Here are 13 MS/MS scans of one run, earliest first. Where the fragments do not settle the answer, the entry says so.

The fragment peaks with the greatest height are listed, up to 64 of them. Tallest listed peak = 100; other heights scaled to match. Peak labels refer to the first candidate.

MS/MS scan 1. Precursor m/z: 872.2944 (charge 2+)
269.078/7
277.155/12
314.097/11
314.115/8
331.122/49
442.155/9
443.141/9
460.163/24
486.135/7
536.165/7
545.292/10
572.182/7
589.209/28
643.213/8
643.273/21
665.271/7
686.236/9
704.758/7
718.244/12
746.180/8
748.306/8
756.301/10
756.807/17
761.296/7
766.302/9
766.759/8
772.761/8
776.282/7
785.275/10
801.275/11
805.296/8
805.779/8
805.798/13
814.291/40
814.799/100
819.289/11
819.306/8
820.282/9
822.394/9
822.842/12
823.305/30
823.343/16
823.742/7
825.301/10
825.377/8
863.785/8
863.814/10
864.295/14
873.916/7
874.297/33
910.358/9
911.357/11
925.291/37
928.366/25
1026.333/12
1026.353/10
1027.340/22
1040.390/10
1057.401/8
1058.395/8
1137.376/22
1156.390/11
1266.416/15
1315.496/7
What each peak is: y5 = 643.27 | y7 = 925.29 | y8 = 1026.33 | b3 = 331.12 | b4 = 460.16 | b5 = 589.21 | b6 = 718.24 | b7 = 819.31 | y5-H3PO4 = 545.29 | y8-H3PO4 = 928.37 | y9-H3PO4 = 1057.40 | y9-H2O = 1137.38 | y10-H2O = 1266.42 | y11-H3PO4 = 1315.50 | y13-NH3++ = 820.28 | b3-NH3 = 314.10 | b4-H2O = 442.16 | b4-NH3 = 443.14 | b5-NH3 = 572.18 | b7-H2O = 801.28 | precursor-H3PO4++ = 823.31 | precursor-NH3++ = 863.79 | precursor-NH3++ 13C = 864.30 | y9-H3PO4 13C = 1058.40
Leading candidate: SNEEEETS[Phospho]DS[Phospho]SLEK (tentative, 40%); else SNEEEETS[Phospho]DSS[Phospho]LEK (doubtful, 35%); else SNEEEETSDS[Phospho]S[Phospho]LEK (doubtful, 5%); else something unlisted (doubtful, 20%)
The fragments leave the site open.
Precursor neutral mass: 1742.574 Da

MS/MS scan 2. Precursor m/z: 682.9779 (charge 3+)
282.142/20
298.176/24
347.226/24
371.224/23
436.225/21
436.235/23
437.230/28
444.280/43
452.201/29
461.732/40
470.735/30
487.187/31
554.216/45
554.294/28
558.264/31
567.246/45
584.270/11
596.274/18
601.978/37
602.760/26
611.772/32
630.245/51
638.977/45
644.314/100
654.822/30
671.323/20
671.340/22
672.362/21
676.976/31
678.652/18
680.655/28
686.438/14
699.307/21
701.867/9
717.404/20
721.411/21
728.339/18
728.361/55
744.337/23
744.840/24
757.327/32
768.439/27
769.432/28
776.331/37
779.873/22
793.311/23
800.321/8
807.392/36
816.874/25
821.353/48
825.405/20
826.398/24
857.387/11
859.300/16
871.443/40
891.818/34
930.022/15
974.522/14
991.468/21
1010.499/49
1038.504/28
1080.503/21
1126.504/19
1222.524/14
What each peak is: y3 = 347.23 | y4 = 444.28 | y8 = 871.44 | y8++ = 436.23 | y11 = 1222.52 | y11++ = 611.77 | b3 = 371.22 | b6 = 671.34 | b7 = 728.36 | b8 = 825.41 | b9++ = 461.73 | y9-H3PO4++ = 470.74 | y11-H2O++ = 602.76 | b8-H2O = 807.39 | b10-H2O = 991.47 | b15-H2O++ = 793.31 | precursor-H2O+++ = 676.98 | int. PPS = 282.14 | int. PTV = 298.18
Leading candidate: KELQGDGPPSS[Phospho]PTNDPTVK (fairly confident, 95%)
PTMs: phosphorylation on S11
Mass error: -9.2 ppm
Backbone bonds with an ion: 8 of 18
Precursor neutral mass: 2045.912 Da

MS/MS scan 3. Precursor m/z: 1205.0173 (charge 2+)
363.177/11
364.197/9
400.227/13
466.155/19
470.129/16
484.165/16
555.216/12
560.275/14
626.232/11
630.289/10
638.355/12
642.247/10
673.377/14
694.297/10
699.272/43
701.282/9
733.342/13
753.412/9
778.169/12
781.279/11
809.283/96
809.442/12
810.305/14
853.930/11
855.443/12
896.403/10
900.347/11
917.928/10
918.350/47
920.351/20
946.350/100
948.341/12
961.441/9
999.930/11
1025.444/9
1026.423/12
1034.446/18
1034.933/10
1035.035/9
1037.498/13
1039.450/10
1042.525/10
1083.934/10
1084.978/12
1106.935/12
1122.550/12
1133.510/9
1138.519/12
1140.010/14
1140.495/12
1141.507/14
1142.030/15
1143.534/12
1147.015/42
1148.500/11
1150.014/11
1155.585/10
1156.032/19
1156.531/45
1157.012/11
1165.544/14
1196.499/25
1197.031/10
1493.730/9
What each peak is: y5 = 555.22 | y6 = 642.25 | y7 = 699.27 | y10 = 1026.42 | y17++ = 917.93 | y18++ = 961.44 | y20++ = 1084.98 | b7 = 809.28 | b8 = 946.35 | b19++ = 999.93 | y8-NH3 = 810.31 | y21-H2O++ = 1140.50 | b4-H2O = 470.13 | b20-H3PO4++ = 1034.45 | a8 = 918.35 | precursor-H3PO4++ = 1156.03 | precursor-NH3++ = 1196.50 | int. HPQ = 363.18 | precursor-H3PO4++ 13C = 1156.53
Leading candidate: [Gln->pyro-Glu]-QESC[Carbamidomethyl]SPHHPQVLAQQGSGSS[Phospho]PK (fairly confident, 85%); else [Gln->pyro-Glu]-QESC[Carbamidomethyl]SPHHPQVLAQQGSGS[Phospho]SPK (doubtful, 10%)
The fragments leave the site open.
PTMs: cyclisation to pyroglutamate on the N-terminus, carbamidomethylation on C4 and phosphorylation on S20
Mass error: -0.7 ppm
Backbone bonds with an ion: 10 of 21
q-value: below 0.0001
Precursor neutral mass: 2408.020 Da

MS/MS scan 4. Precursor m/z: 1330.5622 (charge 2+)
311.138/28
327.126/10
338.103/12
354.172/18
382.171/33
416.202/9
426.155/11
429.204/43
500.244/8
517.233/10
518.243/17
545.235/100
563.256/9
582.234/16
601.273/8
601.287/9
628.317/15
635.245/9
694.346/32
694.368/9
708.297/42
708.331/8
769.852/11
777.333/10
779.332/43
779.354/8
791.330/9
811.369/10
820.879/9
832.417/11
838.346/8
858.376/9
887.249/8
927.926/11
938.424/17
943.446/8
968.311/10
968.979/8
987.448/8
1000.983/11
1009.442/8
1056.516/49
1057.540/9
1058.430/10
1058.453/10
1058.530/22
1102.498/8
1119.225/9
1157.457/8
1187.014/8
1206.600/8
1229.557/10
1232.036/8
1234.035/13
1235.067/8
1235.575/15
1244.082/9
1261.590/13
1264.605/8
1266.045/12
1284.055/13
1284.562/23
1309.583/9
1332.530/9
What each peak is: y4 = 429.20 | y5 = 500.24 | y7 = 694.35 | y10 = 1056.52 | y19++ = 1058.45 | b3 = 311.14 | b4 = 382.17 | b5 = 545.24 | b6 = 708.30 | b7 = 779.33 | y18-H3PO4++ = 927.93 | y23-H2O++ = 1266.05 | int. PQHPPA = 628.32
Leading candidate: [Gln->pyro-Glu]-QQAAYYAQTS[Phospho]PQGM[Oxidation]PQHPPAPQGQ (leaning, 80%); else [Gln->pyro-Glu]-QQAAYYAQT[Phospho]SPQGM[Oxidation]PQHPPAPQGQ (doubtful, 10%)
The fragments leave the site open.
Precursor neutral mass: 2659.110 Da

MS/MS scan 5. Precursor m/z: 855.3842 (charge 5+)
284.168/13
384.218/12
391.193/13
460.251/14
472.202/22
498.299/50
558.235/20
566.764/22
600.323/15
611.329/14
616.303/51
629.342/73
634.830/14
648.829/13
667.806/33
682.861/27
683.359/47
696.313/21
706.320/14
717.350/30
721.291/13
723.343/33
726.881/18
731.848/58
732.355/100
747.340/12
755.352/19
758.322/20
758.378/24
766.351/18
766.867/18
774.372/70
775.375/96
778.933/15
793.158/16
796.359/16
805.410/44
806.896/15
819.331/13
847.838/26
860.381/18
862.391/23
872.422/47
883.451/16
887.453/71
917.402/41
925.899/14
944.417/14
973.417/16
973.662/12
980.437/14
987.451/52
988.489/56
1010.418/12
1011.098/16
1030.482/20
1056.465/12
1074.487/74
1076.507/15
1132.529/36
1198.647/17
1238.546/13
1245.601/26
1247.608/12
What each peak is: y2 = 284.17 | y4 = 498.30 | y5 = 629.34 | y6 = 758.38 | y7 = 872.42 | y8 = 987.45 | y9 = 1074.49 | y11++ = 667.81 | y12++ = 696.31 | y14++ = 796.36 | b4 = 384.22 | b12 = 1132.53 | b12++ = 566.76 | b13 = 1245.60 | b28+++ = 980.44 | y5-H2O = 611.33 | y9-H2O = 1056.47 | int. GYGI = 391.19 | int. PSESA = 472.20
Leading candidate: SKPAPSESAGYGIPLKDGDEKT[Phospho]DEEAEGPYSDNEMLTHK (leaning, 80%); else something unlisted (doubtful, 20%)
Precursor neutral mass: 4271.885 Da

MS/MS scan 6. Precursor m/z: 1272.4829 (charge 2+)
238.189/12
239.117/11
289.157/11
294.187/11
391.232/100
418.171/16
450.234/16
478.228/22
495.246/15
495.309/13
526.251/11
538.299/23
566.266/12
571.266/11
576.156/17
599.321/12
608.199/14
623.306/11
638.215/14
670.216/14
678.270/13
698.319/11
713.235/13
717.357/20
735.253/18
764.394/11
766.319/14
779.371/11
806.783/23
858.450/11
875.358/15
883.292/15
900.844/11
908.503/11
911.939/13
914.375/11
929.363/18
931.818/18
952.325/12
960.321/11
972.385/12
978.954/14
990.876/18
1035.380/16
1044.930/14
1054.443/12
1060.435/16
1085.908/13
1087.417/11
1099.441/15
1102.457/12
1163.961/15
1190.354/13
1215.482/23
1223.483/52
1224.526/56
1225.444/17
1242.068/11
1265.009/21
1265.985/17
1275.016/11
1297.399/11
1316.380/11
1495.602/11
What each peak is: y2 = 294.19 | y3 = 391.23 | y4 = 538.30 | b5 = 478.23 | b10 = 1060.44 | b17++ = 960.32 | b15-H2O++ = 806.78 | a5 = 450.23 | precursor-H3PO4++ = 1223.48
Leading candidate: AVSGYQSHDDSS[Phospho]DNSEC[Carbamidomethyl]SFPFK (doubtful, 30%); else AVSGYQSHDDS[Phospho]SDNSEC[Carbamidomethyl]SFPFK (doubtful, 25%); else AVSGYQSHDDSSDNS[Phospho]EC[Carbamidomethyl]SFPFK (doubtful, 20%); else AVSGYQSHDDSSDNSEC[Carbamidomethyl]S[Phospho]FPFK (doubtful, 10%)
The fragments leave the site open.
Precursor neutral mass: 2542.951 Da

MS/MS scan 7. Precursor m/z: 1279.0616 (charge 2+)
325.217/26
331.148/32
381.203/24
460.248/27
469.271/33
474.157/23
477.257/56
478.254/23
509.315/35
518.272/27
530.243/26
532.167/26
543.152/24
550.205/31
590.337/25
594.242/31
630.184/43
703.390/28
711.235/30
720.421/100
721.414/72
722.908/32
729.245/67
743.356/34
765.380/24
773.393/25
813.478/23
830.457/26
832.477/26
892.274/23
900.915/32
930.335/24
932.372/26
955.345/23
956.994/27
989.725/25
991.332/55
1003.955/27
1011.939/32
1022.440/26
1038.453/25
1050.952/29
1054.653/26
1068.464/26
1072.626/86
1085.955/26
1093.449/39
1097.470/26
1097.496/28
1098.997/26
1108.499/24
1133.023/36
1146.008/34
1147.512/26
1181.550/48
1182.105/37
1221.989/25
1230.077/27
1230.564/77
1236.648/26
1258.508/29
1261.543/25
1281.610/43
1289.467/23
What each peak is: y4 = 509.32 | y6 = 720.42 | y10 = 1072.63 | b6 = 729.25 | b8 = 991.33 | b19++ = 1093.45 | y6-NH3 = 703.39 | b6-H2O = 711.24 | precursor-H3PO4++ = 1230.08 | int. PNHK = 477.26 | int. PSY[Phospho]DS = 630.18
Leading candidate: VPSY[Phospho]DSFDSEDYPAALPNHKPK (tentative, 60%); else VPS[Phospho]YDSFDSEDYPAALPNHKPK (doubtful, 20%); else VPSYDS[Phospho]FDSEDYPAALPNHKPK (doubtful, 5%)
The fragments leave the site open.
Precursor neutral mass: 2556.109 Da

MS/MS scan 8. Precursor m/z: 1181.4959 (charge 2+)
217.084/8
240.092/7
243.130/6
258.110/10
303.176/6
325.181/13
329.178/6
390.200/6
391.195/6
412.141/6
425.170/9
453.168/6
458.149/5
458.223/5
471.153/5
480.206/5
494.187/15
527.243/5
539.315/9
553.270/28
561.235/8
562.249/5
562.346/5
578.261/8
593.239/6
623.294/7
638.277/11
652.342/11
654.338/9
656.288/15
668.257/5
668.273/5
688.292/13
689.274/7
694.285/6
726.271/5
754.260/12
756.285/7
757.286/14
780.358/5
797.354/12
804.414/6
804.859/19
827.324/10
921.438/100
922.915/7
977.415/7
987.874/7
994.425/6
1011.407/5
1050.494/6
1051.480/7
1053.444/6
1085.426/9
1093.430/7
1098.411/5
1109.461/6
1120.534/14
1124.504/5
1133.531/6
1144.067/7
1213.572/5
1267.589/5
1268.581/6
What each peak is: y2 = 303.18 | y4 = 553.27 | y5 = 652.34 | y8 = 921.44 | y10 = 1120.53 | y11 = 1267.59 | y14++ = 804.86 | b2 = 258.11 | b4 = 458.22 | b6 = 754.26 | y17-NH3++ = 987.87 | b5-H3PO4 = 527.24 | b6-H3PO4 = 656.29 | a6 = 726.27 | int. QIS = 329.18 | int. PEDFAQ = 688.29
Leading candidate: EQISS[Phospho]EPEDFAQPGDVYSQR (fairly confident, 90%); else EQIS[Phospho]SEPEDFAQPGDVYSQR (doubtful, 5%)
The fragments leave the site open.
PTMs: phosphorylation on S5
Mass error: -1.1 ppm
Backbone bonds with an ion: 9 of 19
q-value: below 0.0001
Precursor neutral mass: 2360.977 Da

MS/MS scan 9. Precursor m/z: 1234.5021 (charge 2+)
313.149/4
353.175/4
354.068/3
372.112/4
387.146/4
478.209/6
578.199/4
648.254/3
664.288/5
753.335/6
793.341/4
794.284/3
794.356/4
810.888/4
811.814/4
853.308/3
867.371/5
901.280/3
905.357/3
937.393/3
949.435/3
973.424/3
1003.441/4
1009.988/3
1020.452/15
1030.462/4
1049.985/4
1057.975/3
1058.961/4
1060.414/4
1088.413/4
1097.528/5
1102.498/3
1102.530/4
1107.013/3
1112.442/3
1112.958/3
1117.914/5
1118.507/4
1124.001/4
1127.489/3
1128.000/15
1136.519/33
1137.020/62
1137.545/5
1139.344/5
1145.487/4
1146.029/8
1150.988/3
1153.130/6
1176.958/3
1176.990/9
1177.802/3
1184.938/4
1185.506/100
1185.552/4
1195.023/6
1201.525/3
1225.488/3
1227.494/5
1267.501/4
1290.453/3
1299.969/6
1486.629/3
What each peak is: y4 = 478.21 | y5 = 664.29 | y6 = 793.34 | y8 = 1088.41 | y9 = 1201.53 | y11 = 1486.63 | y16++ = 1057.98 | y18++ = 1150.99 | b3 = 354.07 | b7 = 853.31 | b10 = 1267.50 | b16++ = 1060.41 | b17++ = 1117.91 | b18-H3PO4++ = 1112.44 | precursor-H3PO4++ = 1185.51 | precursor-H2O++ = 1225.49 | int. EQE = 387.15
Leading candidate: S[Phospho]GELEQEEERLS[Phospho]KEWEDSK (confident, 99%)
PTMs: phosphorylation on S1 and phosphorylation on S12
Mass error: +2.7 ppm
Backbone bonds with an ion: 11 of 18
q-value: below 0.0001
Precursor neutral mass: 2466.990 Da

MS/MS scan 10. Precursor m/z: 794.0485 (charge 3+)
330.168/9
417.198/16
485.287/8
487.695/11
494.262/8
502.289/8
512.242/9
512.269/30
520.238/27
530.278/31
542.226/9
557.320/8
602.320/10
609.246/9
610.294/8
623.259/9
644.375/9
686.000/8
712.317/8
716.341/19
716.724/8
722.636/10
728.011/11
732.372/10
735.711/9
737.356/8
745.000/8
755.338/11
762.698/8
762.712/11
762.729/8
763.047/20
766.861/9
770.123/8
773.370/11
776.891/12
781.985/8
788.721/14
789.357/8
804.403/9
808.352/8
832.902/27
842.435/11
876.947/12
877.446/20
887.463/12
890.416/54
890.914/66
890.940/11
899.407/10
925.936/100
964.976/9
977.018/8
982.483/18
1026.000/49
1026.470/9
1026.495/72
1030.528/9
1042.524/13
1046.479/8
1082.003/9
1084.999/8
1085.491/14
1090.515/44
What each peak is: y6 = 644.38 | y8 = 887.46 | y13++ = 732.37 | y15++ = 804.40 | y16++ = 832.90 | y17++ = 890.42 | y18++ = 925.94 | y19++ = 982.48 | y20++ = 1026.00 | y21++ = 1090.52 | b3 = 330.17 | b4 = 417.20 | b5 = 530.28 | b7 = 716.34 | b8 = 773.37 | y18-H3PO4++ = 876.95 | y20-H3PO4++ = 977.02 | y21-NH3++ = 1082.00 | b5-H2O = 512.27 | b10-H2O = 899.41 | a5 = 502.29 | y18-H3PO4++ 13C = 877.45 | y17++ 13C = 890.91 | y20++ 13C = 1026.50
Leading candidate: SLESLADGGSAS[Phospho]PIKDQPVMAVK (fairly confident, 85%); else something unlisted (doubtful, 15%)
PTMs: phosphorylation on S12
Mass error: -6.6 ppm
Backbone bonds with an ion: 10 of 22
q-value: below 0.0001
Precursor neutral mass: 2379.124 Da

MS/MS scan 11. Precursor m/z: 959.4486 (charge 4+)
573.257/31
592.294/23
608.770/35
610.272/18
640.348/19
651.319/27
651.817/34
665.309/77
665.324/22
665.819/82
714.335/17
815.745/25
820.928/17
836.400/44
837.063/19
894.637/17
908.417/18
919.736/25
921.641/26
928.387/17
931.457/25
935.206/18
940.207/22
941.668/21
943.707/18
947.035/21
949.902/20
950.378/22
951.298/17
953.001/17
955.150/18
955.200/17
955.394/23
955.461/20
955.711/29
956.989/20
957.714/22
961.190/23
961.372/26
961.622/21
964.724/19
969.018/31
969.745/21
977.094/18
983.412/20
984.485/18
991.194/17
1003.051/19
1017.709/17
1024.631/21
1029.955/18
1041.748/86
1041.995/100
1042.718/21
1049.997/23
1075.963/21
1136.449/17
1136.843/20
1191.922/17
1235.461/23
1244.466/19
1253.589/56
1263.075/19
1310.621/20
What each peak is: y24++ = 1253.59 | b5 = 640.35 | b9++ = 573.26 | b10++ = 608.77 | b11++ = 665.32 | y9-NH3 = 950.38 | b19-NH3++ = 1050.00 | precursor-NH3++++ = 955.20
Leading candidate: KHNLFEDNM[Oxidation]ALPSESVSSLTDLKPPTGSNQAS[Phospho]PAR (tentative, 55%); else something unlisted (tentative, 45%)
Precursor neutral mass: 3833.765 Da

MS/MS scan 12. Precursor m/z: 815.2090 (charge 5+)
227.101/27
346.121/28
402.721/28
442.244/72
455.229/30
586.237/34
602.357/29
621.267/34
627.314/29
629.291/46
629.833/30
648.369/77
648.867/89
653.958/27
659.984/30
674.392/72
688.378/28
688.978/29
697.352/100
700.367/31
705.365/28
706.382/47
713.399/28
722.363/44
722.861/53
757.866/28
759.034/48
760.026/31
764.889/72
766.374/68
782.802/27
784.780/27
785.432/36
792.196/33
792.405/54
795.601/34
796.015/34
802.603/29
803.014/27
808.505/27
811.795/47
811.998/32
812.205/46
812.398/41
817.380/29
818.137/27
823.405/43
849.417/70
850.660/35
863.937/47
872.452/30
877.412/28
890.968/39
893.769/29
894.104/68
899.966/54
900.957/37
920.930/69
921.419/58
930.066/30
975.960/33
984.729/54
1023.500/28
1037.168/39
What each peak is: y6 = 674.39 | y12++ = 697.35 | y16++ = 877.41 | y17++ = 920.93 | y18+++ = 659.98 | y19+++ = 688.98 | y21+++ = 759.03 | b6 = 706.38 | b13++ = 700.37 | b14++ = 764.89 | b16++ = 863.94 | b26+++ = 893.77 | y12-H3PO4++ = 648.37 | b6-H2O = 688.38 | b7-H2O = 785.43 | b8-NH3++ = 442.24 | precursor-H3PO4^5 = 795.60 | precursor-NH3^5 = 811.80 | int. PPLM[Oxidation] = 455.23 | int. PLM[Oxidation]AAE = 629.29 | y12-H3PO4++ 13C = 648.87 | precursor-NH3^5 13C = 812.00 | precursor-NH3^5 13C2 = 812.21 | precursor-NH3^5 13C3 = 812.40 | b26+++ 13C = 894.10
Leading candidate: HPELTKPPPLM[Oxidation]AAEPTAPLSHSASSDPADRLS[Phospho]PFLAAR (fairly confident, 90%)
PTMs: oxidation on M11 and phosphorylation on S32
Mass error: +4.0 ppm
Backbone bonds with an ion: 11 of 37
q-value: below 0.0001
Precursor neutral mass: 4071.009 Da

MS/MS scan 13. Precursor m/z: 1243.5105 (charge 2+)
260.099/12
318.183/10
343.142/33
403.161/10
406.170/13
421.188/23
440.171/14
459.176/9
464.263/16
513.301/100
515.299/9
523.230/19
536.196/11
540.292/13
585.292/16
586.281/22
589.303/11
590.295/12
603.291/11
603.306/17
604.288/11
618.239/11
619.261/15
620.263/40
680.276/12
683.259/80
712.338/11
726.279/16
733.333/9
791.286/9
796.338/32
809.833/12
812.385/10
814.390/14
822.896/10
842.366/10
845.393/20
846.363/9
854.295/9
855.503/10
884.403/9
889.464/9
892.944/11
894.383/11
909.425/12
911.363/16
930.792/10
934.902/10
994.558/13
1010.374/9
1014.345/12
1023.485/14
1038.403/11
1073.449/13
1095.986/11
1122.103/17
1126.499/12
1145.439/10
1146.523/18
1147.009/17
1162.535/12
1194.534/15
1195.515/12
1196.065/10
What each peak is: y5 = 683.26 | y6 = 796.34 | y7 = 911.36 | b3 = 421.19 | y5-H3PO4 = 585.29 | y5-CH4SO = 619.26 | y16-H3PO4++ = 934.90 | b5-H2O = 603.29 | precursor-H3PO4++ = 1194.53
Leading candidate: FIC[Carbamidomethyl]VTPTTC[Carbamidomethyl]S[Phospho]NTIDLPM[Oxidation]S[Phospho]PR (doubtful, 35%); else FIC[Carbamidomethyl]VT[Phospho]PTTC[Carbamidomethyl]SNTIDLPM[Oxidation]S[Phospho]PR (doubtful, 30%); else FIC[Carbamidomethyl]VTPTT[Phospho]C[Carbamidomethyl]SNTIDLPM[Oxidation]S[Phospho]PR (doubtful, 10%); else FIC[Carbamidomethyl]VTPTTC[Carbamidomethyl]SNT[Phospho]IDLPM[Oxidation]S[Phospho]PR (doubtful, 10%); else something unlisted (doubtful, 15%)
The fragments leave the site open.
Precursor neutral mass: 2485.006 Da

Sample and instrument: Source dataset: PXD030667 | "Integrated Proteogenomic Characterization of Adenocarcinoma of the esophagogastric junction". Species sampled: Homo sapiens. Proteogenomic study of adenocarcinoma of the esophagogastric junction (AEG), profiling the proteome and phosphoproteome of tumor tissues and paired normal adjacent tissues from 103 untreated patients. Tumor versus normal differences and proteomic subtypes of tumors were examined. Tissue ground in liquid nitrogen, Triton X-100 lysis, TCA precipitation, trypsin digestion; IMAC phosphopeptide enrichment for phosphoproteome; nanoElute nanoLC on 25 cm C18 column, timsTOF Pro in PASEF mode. Proteolytic enzyme: trypsin.